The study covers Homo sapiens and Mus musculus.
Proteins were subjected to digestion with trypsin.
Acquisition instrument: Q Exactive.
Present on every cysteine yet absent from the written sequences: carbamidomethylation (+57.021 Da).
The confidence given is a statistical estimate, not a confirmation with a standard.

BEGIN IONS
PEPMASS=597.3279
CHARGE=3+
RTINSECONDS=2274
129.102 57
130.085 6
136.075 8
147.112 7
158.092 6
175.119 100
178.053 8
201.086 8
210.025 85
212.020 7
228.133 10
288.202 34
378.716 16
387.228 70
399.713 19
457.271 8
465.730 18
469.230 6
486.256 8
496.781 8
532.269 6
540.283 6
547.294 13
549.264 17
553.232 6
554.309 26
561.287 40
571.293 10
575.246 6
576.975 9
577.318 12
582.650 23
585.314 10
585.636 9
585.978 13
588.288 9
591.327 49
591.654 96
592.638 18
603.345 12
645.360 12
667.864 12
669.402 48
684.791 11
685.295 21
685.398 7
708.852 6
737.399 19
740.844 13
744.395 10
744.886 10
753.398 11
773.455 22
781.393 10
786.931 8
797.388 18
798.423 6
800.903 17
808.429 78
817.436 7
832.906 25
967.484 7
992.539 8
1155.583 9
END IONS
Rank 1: EAVREGRPPEPTPAKR
Posterior probability: 99%
Modified residues: none; Bond coverage: 10 of 15; Precursor neutral mass: 1788.962 Da
Peak labels: 175.119 y1, 591.654 precursor-NH3 3+, 808.429 b15 2+, 591.327 precursor-H2O 3+, 669.402 y6, 561.287 b10 2+, 554.309 y15 3+, 737.399 y13-NH3 2+, 399.713 b7 2+, 667.864 y12 2+, 603.345 y11 2+, 744.395 b14 2+, 781.393 b7-NH3, 496.781 y9 2+, 786.931 y14-NH3 2+, 201.086 b2, 992.539 b9, 708.852 b13 2+, 798.423 b7, 158.092 y1-NH3